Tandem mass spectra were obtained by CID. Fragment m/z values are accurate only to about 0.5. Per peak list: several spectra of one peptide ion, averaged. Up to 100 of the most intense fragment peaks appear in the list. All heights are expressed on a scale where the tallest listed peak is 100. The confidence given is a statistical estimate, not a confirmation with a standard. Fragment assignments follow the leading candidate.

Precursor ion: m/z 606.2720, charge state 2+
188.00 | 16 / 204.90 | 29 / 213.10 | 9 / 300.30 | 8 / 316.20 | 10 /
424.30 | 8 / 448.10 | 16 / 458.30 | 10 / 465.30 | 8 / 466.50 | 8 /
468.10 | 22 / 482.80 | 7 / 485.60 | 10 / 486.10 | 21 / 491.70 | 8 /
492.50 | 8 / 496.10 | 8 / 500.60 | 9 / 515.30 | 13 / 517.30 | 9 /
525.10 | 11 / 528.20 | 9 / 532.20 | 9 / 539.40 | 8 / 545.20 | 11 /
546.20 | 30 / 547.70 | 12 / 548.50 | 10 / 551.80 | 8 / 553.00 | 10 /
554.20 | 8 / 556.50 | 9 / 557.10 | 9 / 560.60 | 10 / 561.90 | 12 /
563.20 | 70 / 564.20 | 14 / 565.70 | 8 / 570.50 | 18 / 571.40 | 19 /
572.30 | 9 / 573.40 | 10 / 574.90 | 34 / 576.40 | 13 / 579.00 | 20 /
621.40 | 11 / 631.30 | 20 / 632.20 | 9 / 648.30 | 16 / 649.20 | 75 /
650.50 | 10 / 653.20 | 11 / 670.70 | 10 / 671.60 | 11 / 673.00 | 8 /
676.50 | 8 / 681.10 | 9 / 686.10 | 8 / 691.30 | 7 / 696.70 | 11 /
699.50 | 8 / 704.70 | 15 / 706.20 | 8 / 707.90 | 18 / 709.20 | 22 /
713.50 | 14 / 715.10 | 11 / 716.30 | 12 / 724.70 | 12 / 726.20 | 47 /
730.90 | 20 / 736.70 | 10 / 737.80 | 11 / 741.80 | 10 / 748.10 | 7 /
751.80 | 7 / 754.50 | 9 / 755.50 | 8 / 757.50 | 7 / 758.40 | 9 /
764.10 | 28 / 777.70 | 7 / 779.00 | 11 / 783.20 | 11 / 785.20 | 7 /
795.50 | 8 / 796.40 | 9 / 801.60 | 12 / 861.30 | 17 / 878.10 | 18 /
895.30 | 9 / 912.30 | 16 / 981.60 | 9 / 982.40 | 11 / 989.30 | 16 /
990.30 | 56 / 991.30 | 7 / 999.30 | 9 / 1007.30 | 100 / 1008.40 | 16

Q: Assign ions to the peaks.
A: 204.90 y1, 213.10 b2, 448.10 y3, 468.10 b4-H2O, 486.10 b4, 563.20 y4, 564.20 y4 13C, 649.20 b5, 726.20 y5, 764.10 b6, 861.30 b7-NH3, 912.30 y6, 989.30 b8-H2O, 990.30 b8-NH3, 991.30 b8-NH3 13C, 999.30 y7, 1007.30 b8, 1008.40 b8 13C

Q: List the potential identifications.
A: LVSWYDNEW (0.99)